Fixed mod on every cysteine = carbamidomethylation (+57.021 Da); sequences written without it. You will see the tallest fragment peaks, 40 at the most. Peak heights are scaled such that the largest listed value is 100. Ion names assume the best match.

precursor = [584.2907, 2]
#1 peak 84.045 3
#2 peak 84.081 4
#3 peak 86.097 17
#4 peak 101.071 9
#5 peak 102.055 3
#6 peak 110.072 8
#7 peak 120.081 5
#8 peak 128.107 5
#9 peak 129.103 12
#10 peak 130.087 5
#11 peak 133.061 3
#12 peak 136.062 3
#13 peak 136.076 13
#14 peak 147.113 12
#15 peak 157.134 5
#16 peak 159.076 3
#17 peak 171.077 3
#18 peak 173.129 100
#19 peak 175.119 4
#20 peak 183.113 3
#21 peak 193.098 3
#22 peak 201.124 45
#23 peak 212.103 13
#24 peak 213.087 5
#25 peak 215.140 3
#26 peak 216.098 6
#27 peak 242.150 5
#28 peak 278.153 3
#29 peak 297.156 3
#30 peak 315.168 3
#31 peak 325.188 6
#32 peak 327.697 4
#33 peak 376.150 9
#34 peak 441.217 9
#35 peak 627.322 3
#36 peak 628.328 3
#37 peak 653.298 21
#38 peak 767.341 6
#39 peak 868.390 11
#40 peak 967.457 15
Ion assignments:
y1 +K	147.11
y2 +M	278.15
y3 +Y	441.22
y5 +PD	653.30
y6 +N	767.34
y7 +T	868.39
y8 +V	967.46
b2 +TV	201.12
y1-H2O	129.10
y1-NH3	130.09
b2-H2O	183.11
a2	173.13
internal-NP	212.10
internal-PD	213.09
internal-TN	216.10
internal-VTN-H2O	297.16
internal-VTN	315.17
internal-PDY	376.15
imm K-NH3	84.08
imm Y	136.08
Putative peptide: TVVTNPDYMK (99%)
Modified residues: none; Formula: C51H82N12O17S; Calculated mass: 1166.5642 Da; Precursor error: +2.3 ppm; Bonds covered: 7 of 9; From protein: Phosphatidylinositol transfer protein N-terminal domain-containing protein (CELE_Y54F10AR.1, Q965T2); Protein positions: 101-110

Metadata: The study's record names Caenorhabditis elegans and Homo sapiens. The protease used was trypsin. Instrument: Q Exactive HF, HCD.